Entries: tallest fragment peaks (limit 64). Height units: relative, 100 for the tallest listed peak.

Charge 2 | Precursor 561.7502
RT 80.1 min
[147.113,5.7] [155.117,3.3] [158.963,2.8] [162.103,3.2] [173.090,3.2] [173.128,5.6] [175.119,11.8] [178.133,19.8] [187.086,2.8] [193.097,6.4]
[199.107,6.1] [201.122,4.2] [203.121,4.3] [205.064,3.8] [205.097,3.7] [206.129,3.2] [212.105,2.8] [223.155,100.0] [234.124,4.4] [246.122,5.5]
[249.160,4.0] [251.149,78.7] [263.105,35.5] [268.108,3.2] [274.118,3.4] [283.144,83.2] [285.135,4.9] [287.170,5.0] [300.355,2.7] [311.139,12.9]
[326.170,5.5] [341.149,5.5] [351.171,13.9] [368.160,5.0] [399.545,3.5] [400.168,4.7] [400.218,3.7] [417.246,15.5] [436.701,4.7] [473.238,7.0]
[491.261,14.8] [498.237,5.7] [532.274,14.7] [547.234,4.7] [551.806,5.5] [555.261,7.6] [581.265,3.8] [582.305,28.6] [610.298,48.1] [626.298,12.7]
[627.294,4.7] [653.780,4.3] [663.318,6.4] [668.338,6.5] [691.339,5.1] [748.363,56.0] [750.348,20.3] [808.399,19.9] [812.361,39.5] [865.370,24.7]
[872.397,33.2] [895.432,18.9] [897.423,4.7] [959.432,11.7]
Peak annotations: 147.113 = y1 +K, 351.171 = y3 +GM[Oxidation], 498.237 = y4 +F, 555.261 = y5 +G, 626.298 = y6 +A, 812.361 = y8 +GE, 959.432 = y9 +F, 311.139 = b2 +YF, 368.160 = b3 +G, 287.170 = y3-CH4SO, 491.261 = y5-CH4SO, 691.339 = y7-CH4SO, 748.363 = y8-CH4SO, 895.432 = y9-CH4SO, 283.144 = a2
Call: YFGEAGFGM[Oxidation]K
Probability correct: 0.99
Lower-ranked matches: -
PTMs: oxidation on M9; Elemental formula: C52H71N11O15S; Theoretical neutral mass: 1121.4852 Da; Mass error: +0.6 ppm; Share of listed intensity explained: 33%; Cleavages seen: 8 of 9; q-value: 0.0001; Source protein: Uncharacterized protein (B9G79_07050, A0A1Z3N7B5); Position in protein: 662-671; Order not shown by the fragments: G8-M9
Likely interfering peptide: GKDGVGATMDSMDLER (3+, m/z 561.26): 175.119 = y1, 417.246 = y3, 532.274 = y4, 663.318 = y5, 750.348 = y6, 865.370 = y7

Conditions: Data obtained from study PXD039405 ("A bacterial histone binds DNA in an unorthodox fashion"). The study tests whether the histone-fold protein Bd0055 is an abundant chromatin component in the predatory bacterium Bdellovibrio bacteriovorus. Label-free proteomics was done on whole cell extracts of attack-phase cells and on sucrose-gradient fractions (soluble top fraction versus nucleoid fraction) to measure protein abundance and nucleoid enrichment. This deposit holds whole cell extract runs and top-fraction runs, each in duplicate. Experimental condition: organism: Bdellovibrio bacteriovorus; material: cells; extract: whole cell extract; method: Q Exactive, HCD, 120 min gradient. Proteolysis was carried out with trypsin. Tandem mass spectra were obtained by HCD.